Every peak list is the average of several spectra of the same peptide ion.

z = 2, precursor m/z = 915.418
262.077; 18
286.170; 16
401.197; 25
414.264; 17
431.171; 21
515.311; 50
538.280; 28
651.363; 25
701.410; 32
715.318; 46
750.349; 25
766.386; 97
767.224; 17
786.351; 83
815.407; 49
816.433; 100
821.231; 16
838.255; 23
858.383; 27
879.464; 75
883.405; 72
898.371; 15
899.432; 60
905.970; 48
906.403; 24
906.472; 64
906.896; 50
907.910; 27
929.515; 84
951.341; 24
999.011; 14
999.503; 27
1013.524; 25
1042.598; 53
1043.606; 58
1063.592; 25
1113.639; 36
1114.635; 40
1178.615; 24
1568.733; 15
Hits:
  NM[Oxidation]ENM[Oxidation]DALLDLDYLK, probability 99%
Mods: oxidation on M2 and oxidation on M5
Explained intensity: 36%
Labelled peaks: 262.077 b_2, 538.280 y_4, 651.363 y_5, 766.386 y_6, 767.224 b_6, 821.231 b_7-NH3, 838.255 b_7, 858.383 y_14++, 879.464 y_7, 883.405 prec-CH4SO++, 906.403 prec-H2O++, 906.896 prec-NH3++, 951.341 b_8, 1063.592 y_9, 1178.615 y_10, 1568.733 y_13

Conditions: Organism: Zea mays. Fragmentation was done with CID.